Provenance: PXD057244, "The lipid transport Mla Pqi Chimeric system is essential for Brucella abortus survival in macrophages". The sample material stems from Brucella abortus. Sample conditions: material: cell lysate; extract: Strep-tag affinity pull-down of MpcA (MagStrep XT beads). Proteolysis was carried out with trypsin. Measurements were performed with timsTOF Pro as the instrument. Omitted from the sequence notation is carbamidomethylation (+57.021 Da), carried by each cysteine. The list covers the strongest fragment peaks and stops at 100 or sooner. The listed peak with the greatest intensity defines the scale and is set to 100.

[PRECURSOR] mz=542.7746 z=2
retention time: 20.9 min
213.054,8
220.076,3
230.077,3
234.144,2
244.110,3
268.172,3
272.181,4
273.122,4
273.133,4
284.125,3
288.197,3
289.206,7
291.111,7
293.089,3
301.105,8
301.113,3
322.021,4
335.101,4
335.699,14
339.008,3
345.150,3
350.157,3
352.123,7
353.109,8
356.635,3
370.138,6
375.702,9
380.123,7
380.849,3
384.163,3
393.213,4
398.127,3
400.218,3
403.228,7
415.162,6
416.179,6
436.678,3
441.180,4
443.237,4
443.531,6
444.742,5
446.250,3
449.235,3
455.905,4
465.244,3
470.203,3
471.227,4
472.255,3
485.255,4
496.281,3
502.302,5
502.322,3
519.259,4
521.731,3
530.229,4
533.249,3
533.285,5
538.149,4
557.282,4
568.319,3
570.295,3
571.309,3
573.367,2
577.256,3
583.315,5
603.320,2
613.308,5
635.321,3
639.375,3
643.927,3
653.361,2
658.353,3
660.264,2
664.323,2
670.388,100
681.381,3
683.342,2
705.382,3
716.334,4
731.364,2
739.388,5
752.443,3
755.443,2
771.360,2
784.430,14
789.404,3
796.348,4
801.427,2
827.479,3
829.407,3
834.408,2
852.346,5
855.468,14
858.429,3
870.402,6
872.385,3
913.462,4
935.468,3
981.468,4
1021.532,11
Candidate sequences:
  DNANPAVDLR (confident, 99%)
Chemical formula: C44H73N15O17 | Calculated monoisotopic mass: 1083.5309 Da | Error: +3.5 ppm | Bonds covered: 6 of 9 | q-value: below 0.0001 | Order taken from the database: P5-A6, D8-R10
Interpreted peaks: 403.228 = y3, 502.302 = y4, 670.388 = y6, 335.699 = y6²⁺, 784.430 = y7, 855.468 = y8, 485.255 = y9²⁺, 230.077 = b2, 301.113 = b3, 415.162 = b4, 653.361 = y6-NH3, 213.054 = b2-NH3, 398.127 = b4-NH3, 273.122 = a3